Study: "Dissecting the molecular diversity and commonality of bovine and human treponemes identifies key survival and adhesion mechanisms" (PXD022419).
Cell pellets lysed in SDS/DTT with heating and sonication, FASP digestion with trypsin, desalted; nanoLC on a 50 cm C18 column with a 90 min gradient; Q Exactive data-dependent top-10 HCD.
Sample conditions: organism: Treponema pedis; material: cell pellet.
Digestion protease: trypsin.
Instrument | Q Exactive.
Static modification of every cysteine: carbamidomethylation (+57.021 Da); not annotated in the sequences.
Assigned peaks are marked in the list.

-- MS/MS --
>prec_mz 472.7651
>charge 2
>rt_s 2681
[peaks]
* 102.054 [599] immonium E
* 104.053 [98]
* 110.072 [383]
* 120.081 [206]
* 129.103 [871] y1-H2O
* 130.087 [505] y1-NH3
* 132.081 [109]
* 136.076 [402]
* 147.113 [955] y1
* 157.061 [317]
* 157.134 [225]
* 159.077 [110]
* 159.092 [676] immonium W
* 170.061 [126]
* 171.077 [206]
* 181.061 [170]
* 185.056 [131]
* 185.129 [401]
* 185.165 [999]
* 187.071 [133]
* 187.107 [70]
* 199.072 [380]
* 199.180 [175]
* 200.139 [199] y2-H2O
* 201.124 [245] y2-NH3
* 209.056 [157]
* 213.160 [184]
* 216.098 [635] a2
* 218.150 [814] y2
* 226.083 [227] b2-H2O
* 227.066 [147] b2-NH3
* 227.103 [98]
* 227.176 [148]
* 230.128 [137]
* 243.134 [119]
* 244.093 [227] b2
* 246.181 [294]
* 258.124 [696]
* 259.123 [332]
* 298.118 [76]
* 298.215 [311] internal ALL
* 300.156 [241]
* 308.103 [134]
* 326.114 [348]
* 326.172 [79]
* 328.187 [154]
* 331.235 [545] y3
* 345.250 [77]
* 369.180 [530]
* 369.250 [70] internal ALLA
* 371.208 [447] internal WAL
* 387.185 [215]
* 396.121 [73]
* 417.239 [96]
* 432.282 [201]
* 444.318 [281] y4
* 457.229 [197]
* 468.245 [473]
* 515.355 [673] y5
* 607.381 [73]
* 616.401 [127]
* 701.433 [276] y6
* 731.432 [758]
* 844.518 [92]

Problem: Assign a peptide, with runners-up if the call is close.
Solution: NEWALLAK, 0.99
Likely interfering peptide: VLDALSVVK/2 at m/z 472.30, with 213.160 is b2; 246.181 is y2; 328.187 is b3; 345.250 is y3; 432.282 is y4; 616.401 is y6; 731.432 is y7; 844.518 is y8